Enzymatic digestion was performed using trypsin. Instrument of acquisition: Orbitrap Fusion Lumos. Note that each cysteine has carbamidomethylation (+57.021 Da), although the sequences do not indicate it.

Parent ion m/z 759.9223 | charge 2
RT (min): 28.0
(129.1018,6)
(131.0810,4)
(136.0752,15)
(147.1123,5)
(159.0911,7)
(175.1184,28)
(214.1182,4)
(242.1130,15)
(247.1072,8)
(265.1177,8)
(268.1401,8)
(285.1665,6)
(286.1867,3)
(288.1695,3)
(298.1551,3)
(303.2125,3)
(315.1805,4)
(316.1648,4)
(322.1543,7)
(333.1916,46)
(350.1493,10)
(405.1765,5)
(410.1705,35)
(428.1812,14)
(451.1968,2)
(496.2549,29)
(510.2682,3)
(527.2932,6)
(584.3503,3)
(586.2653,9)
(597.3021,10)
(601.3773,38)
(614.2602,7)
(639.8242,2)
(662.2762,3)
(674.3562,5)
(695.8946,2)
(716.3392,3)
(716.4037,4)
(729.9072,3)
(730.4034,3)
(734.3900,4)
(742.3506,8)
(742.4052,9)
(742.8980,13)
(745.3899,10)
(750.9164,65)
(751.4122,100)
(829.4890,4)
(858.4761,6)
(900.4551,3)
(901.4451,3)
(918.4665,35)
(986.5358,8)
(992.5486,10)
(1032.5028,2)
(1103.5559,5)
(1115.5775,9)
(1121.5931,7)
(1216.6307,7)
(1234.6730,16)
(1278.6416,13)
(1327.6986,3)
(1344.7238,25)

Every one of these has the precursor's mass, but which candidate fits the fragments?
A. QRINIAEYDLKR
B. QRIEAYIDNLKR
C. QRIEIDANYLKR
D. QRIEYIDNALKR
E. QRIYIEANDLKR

The answer is D. b and y ion matches: 9 for A, 11 for B, 11 for C, 16 for D and 10 for E.

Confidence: secure, 99%
Peak assignments: 136.0752: immonium Y, 175.1184: y1, 268.1401: b2-NH3, 285.1665: b2, 286.1867: y2-NH3, 303.2125: y2, 510.2682: b4-NH3, 527.2932: b4, 584.3503: y5-NH3, 601.3773: y5, 695.8946: y11^2, 716.4037: y6, 750.9164: parent-H2O^2, 751.4122: parent-NH3^2, 829.4890: y7, 900.4551: b7-H2O, 901.4451: b7-NH3, 918.4665: b7, 992.5486: y8, 1032.5028: b8, 1103.5559: b9, 1121.5931: y9, 1216.6307: b10, 1234.6730: y10, 1327.6986: b11-NH3, 1344.7238: b11